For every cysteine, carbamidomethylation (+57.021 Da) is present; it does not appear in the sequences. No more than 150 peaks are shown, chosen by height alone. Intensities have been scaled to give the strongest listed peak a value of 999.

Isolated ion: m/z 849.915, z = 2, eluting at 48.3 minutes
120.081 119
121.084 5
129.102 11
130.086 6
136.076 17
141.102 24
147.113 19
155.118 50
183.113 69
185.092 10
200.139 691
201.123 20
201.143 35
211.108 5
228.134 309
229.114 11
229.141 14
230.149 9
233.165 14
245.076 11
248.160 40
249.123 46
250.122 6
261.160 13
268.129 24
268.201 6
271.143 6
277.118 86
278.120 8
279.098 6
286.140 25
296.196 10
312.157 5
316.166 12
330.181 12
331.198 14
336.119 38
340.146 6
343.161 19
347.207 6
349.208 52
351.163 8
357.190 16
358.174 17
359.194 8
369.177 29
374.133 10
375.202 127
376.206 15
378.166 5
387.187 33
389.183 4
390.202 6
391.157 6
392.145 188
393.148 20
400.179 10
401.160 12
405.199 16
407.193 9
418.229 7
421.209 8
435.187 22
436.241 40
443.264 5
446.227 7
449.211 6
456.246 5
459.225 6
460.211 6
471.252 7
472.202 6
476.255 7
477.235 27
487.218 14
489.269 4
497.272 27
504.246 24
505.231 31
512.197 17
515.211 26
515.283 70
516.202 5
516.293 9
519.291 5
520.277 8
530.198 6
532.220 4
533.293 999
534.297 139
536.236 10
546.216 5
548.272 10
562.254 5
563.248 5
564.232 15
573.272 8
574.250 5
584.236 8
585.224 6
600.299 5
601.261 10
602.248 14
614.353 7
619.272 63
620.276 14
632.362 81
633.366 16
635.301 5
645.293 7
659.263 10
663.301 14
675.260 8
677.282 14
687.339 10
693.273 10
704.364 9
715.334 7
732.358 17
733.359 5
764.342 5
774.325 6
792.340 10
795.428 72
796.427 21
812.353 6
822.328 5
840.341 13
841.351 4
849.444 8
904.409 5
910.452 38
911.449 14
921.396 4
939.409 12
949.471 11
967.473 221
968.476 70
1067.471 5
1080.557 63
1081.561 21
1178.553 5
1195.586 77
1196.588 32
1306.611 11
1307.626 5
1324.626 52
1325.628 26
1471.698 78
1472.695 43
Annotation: 533.29 y5 | 200.14 a2 | 228.13 b2 | 967.47 y9 | 392.15 int(FED) | 534.30 y5+i | 375.20 b3 | 120.08 imm(F) | 277.12 int(FE) | 632.36 y6 | 1471.70 y13 | 1195.59 y11 | 795.43 y7 | 515.28 y5-H2O | 968.48 y9+i | 619.27 b5 | 1080.56 y10 | 1324.63 y12 | 349.21 y3 | 249.12 int(FE-CO) | 1472.70 y13+i | 248.16 y2 | 436.24 y4 | 336.12 int(GDY) | 910.45 y8 | 201.14 a2+i | 387.19 int(PSTT) | 1196.59 y11+i | 505.23 int(IFED) | 1325.63 y12+i | 286.14 int(DIG) | 504.25 b4 | 435.19 int(GDYV) | 1081.56 y10+i | 796.43 y7+i | 393.15 int(FED)+i | 147.11 y1 | 732.36 b6 | 358.17 b3-NH3 | 136.08 imm(Y) | 633.37 y6+i | 357.19 b3-H2O | 376.21 b3+i | 602.25 b5-NH3 | 487.22 b4-NH3 | 620.28 b5+i | 331.20 y3-H2O | 911.45 y8+i | 233.17 int(IF-CO) | 261.16 int(IF) | 129.10 y1-H2O | 949.47 y9-H2O | 1306.61 y12-H2O | 245.08 int(ED) | 374.13 int(FED-H2O) | 185.09 int(PS) | 601.26 b5-H2O | 704.36 a6 | 230.15 y2-H2O | 278.12 int(FE)+i | 614.35 y6-H2O | 418.23 y4-H2O | 715.33 b6-NH3 | 130.09 y1-NH3 | 347.21 a3 | 279.10 int(DY) | 390.20 int(IFE) | 1067.47 b9 | 904.41 b8 | 211.11 b2-NH3 | 733.36 b6+i | 1178.55 y11-NH3 | 121.08 imm(F)+i | 378.17 int(DYV)
Best hit: NIFEDIGDYVPSTTK
Confidence in the match: very strong
Competing matches: none
Modifications: none
Elemental formula: C76H115N17O27
Calculated mass: 1697.8148 Da
Bonds covered: 13 of 14
Order not fixed by the main ion series: N1-I2

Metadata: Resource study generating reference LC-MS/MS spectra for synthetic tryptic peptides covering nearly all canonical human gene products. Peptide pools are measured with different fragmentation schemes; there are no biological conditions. Sample details: run type: standard. Fragmented using HCD. The peptides are synthetic standards.